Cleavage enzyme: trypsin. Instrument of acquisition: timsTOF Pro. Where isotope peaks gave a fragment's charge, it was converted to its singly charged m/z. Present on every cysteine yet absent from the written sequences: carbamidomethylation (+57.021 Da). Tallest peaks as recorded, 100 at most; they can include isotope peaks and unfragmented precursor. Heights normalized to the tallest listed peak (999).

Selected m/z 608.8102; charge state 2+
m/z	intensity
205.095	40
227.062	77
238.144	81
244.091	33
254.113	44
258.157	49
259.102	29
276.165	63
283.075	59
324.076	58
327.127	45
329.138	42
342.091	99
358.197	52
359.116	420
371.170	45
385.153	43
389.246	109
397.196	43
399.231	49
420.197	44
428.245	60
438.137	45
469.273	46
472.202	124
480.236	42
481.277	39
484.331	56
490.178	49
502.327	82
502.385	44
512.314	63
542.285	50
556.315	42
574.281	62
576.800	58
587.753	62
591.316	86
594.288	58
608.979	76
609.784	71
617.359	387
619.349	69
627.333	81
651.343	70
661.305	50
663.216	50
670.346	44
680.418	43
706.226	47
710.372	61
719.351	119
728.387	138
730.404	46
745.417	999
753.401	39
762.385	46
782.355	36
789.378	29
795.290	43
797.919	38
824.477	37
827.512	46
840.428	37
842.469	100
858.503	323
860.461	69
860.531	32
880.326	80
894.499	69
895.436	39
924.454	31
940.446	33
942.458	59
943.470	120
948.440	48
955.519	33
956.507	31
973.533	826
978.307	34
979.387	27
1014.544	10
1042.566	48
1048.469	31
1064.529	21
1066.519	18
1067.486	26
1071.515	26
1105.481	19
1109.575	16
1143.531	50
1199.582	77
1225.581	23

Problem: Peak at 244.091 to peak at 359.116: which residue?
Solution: Spacing 115.025 -> aspartate (D), residue mass 115.027.

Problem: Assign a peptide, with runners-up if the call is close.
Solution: DQDLQDILTR
ID confidence: near certain

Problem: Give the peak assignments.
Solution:
745.417 → y6
973.533 → y8
359.116 → b3
617.359 → y5
858.503 → y7
728.387 → y6-17
472.202 → b4
389.246 → y3
342.091 → b3-17
502.327 → y4
227.062 → b2-17
276.165 → y2
484.331 → y4-18
542.285 → y9-18^2
258.157 → y2-18
244.091 → b2
955.519 → y8-18
956.507 → y8-17

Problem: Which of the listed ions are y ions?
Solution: y2, y3, y4, y5, y6, y7 and y8.

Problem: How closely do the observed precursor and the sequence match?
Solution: From the calculated m/z, 608.8120, an error of -3.0 ppm follows.

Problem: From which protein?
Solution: Cytochrome P450 4A12A (Cyp4a12a, Q91WL5), residues 67 to 76 (other genes whose proteins hold it: 1).